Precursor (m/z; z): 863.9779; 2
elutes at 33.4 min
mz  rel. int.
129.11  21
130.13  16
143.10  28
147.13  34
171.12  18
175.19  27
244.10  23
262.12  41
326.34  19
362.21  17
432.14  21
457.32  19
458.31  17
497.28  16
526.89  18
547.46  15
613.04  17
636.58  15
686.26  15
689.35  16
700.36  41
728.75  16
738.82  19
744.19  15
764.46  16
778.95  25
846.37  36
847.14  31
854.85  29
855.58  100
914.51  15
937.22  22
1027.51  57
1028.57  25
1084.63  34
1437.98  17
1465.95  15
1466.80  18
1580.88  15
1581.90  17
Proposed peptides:
#1 AVANTLRTSLGPNGLDK	99%
Modifications: none
Elemental formula: C73H127N23O25
Calculated mass: 1725.9373 Da
Precursor error: +2.3 ppm
Bonds covered: 9 of 16
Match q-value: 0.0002
Order not fixed by the main ion series: A1-V2, A3-N4, L6-S9, P12-N13, G14-L15
Annotated peaks: 147.13 (y1), 262.12 (y2), 432.14 (y4), 700.36 (y7), 686.26 (y13 2+), 778.95 (y15 2+), 171.12 (b2), 457.32 (b5), 914.51 (b9), 1027.51 (b10), 1084.63 (b11), 1465.95 (b15), 1580.88 (b16), 129.11 (y1-H2O), 244.10 (y2-H2O), 143.10 (a2), 854.85 (p-H2O 2+), 1028.57 (b10 iso1), 1581.90 (b16 iso1)

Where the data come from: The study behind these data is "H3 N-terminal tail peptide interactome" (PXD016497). Sampled organism(s): Xenopus laevis. Recorded for this sample: material: egg extract; extract: biotinylated H3.3 N-terminal tail peptide pull-down, streptavidin beads. Proteins were subjected to digestion with trypsin. Setup: Orbitrap Fusion, HCD. Fragment m/z values are accurate only to about 0.5.